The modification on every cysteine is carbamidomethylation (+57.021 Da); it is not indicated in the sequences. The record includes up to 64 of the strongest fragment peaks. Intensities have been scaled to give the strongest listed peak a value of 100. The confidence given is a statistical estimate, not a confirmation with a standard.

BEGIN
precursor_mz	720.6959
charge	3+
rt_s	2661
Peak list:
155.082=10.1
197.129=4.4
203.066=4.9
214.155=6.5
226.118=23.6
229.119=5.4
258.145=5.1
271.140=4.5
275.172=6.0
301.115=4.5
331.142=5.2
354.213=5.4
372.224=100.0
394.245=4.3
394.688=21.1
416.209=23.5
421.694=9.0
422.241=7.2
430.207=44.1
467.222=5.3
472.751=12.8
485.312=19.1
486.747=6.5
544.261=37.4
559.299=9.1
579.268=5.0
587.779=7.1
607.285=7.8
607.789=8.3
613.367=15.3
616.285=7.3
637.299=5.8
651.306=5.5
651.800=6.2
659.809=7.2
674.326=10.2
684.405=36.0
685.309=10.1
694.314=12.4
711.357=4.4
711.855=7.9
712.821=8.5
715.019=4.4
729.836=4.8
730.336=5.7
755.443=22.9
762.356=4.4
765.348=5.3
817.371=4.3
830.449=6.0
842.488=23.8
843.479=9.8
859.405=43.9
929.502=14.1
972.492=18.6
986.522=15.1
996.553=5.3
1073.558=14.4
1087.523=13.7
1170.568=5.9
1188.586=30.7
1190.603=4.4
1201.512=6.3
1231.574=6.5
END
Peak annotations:
- y2, 275.172
- y3, 372.224
- y4, 485.312
- y5, 613.367
- y6, 684.405
- y7, 755.443
- y9, 929.502
- y10, 986.522
- y11, 1073.558
- y12, 1188.586
- b2, 155.082
- b5, 422.241
- b6, 559.299
- b7, 674.326
- b8^2, 394.688
- b9, 859.405
- b9^2, 430.207
- b10, 972.492
- b10^2, 486.747
- b11, 1087.523
- b11^2, 544.261
- b12^2, 587.779
- b13, 1231.574
- b13^2, 616.285
- b14^2, 659.809
- y2-17, 258.145
- y3-18, 354.213
- y12-18, 1170.568
- b9-17^2, 421.694
- b12-17^2, 579.268
- b13-18^2, 607.285
- b15-18^2, 694.314
- b16-18^2, 729.836
- b17-18^2, 765.348
- a5, 394.245
- precursor-17^3, 715.019
- DS internal, 203.066
- PQ internal, 226.118
- ID internal, 229.119
- AAQ internal, 271.140
- DNA internal, 301.115
- b13-18^2 13C, 607.789
- b16-18^2 13C, 730.336
Best match: PGPGLHDNAIDSGSSAAQLPQK, 90%
Formula: C91H146N28O33 | Monoisotopic mass: 2159.0607 Da | Share of listed intensity explained: 79% | Bonds covered: 17 of 21 | Measured neutral mass: 2159.066 Da | Order not shown by the fragments: P1-G2, P3-L5, Q21-K22

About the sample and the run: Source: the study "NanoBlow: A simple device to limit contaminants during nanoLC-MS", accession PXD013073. Sample species: Mus musculus. Sample details: material: brain tryptic digest; dose: 100 ng peptide injected. Proteolysis was carried out with trypsin. Fragment spectra were generated by HCD and measured on Q Exactive.